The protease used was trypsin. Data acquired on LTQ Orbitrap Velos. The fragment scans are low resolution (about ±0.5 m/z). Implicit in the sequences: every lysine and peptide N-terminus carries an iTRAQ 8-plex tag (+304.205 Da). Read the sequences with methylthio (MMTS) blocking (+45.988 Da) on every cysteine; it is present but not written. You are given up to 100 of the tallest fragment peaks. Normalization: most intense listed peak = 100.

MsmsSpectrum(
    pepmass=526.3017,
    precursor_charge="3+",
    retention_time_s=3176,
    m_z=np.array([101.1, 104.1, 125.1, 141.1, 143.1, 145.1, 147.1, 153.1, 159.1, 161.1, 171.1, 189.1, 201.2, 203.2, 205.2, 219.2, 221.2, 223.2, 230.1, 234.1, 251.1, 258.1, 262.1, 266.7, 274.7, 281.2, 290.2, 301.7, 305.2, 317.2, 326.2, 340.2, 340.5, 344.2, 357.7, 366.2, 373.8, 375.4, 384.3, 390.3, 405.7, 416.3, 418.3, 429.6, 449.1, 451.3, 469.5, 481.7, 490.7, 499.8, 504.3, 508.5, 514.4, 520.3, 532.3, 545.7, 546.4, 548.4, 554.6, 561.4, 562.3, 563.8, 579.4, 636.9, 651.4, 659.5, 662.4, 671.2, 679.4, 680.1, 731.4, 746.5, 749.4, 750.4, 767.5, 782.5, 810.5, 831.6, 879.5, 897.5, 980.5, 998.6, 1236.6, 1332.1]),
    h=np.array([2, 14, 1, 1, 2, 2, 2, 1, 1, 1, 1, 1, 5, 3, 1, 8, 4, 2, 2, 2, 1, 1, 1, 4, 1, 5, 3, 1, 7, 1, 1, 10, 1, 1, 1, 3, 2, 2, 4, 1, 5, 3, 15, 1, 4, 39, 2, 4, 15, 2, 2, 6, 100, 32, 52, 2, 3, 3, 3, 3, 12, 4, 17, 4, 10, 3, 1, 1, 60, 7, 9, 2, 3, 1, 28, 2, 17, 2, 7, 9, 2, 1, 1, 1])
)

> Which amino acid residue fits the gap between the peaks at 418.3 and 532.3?
The observed gap, 114.0, agrees with the residue mass of asparagine (N), 114.0.

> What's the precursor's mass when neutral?
(m/z − 1.00728) × 3 = 1575.883 Da.

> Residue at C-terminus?
K = lysine.

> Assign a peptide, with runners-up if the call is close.
1. INFMSTQK (99%)

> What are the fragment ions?
451.3	y_1
579.4	y_2
290.2	y_2²⁺
767.5	y_4
384.3	y_4²⁺
418.3	b_1
532.3	b_2
679.4	b_3
340.2	b_3²⁺
810.5	b_4
405.7	b_4²⁺
897.5	b_5
563.8	b_7²⁺
561.4	y_2-H2O
562.3	y_2-NH3
749.4	y_4-H2O
375.4	y_4-H2O²⁺
879.5	b_5-H2O
490.7	b_6-H2O²⁺
504.3	a_2
651.4	a_3
514.4	b_2-H2O or y_6-H2O²⁺
520.3	precursor-H2O³⁺
104.1	imm M
750.4	y_4-H2O iso1

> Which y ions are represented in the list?
y1, y2 and y4.

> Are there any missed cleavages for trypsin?
No missed sites.